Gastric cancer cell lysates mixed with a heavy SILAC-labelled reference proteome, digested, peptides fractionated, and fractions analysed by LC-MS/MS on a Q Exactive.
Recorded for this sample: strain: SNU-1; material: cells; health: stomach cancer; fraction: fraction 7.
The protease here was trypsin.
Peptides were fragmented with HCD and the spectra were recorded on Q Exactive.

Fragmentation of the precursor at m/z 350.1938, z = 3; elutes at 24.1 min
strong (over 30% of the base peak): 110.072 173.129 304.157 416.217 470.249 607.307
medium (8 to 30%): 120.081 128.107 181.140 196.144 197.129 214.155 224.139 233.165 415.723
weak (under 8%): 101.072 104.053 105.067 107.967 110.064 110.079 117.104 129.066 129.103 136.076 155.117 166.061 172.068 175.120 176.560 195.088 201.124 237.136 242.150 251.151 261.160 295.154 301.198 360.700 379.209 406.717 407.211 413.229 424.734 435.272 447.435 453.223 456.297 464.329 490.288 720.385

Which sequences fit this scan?
SIQIHGTMR(+6) (very strong)

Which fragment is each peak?
101.072: Q immonium | 104.053: M immonium | 110.072: H immonium | 173.129: a2 | 181.140: y1 | 195.088: int HG | 201.124: b2 | 214.155: int IQ-CO | 242.150: int IQ | 251.151: int IH | 295.154: y2-NH3 | 304.157: y5^2+ | 360.700: y6^2+ | 379.209: int QIH | 413.229: y3 | 415.723: y7-H2O^2+ | 416.217: y7-NH3^2+ | 424.734: y7^2+ | 453.223: y4-NH3 | 470.249: y4 | 607.307: y5 | 720.385: y6

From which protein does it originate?
Extended synaptotagmin-2 (ESYT2, A0FGR8), residues 293 to 301.

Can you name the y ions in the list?
y1, y3, y4, y5, y6 and y7.